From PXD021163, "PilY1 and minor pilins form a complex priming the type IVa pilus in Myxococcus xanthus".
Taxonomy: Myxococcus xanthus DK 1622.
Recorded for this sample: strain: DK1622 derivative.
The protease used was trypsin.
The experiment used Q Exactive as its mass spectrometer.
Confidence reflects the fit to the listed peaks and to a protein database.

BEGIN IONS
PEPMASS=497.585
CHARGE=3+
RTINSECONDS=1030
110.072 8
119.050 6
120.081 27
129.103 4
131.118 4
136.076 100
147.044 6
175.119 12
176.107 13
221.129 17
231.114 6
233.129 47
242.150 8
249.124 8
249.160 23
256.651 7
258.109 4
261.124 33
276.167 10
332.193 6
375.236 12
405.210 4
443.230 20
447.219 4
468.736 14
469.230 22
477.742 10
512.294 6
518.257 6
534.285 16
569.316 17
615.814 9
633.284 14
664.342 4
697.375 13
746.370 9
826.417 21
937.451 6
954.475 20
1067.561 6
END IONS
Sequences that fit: {"YPYIQEQGHVTR": "secure, 99%"}
Modified residues: none
Elemental formula: C67H99N19O20
Explained intensity: 74%
Source protein: Phosphate-selective porin O and P (MXAN_0562, Q1DEU2)
Species: Myxococcus xanthus
Annotation: imm Y = 136.08, a2 = 233.13, b2 = 261.12, y8-NH3^2+ = 469.23, y7 = 826.42, y8 = 954.48, y11^3+ = 443.23, y5 = 569.32, y9^2+ = 534.29, y8-H2O^2+ = 468.74, y6 = 697.38, y3 = 375.24, y1 = 175.12, y8^2+ = 477.74, y2 = 276.17, y10^2+ = 615.81, IQ internal = 242.15, imm H = 110.07, y4^2+ = 256.65, y4 = 512.29, y8-NH3 = 937.45, y9 = 1067.56, y11^2+ = 664.34, QE internal = 258.11, YIQ internal = 405.21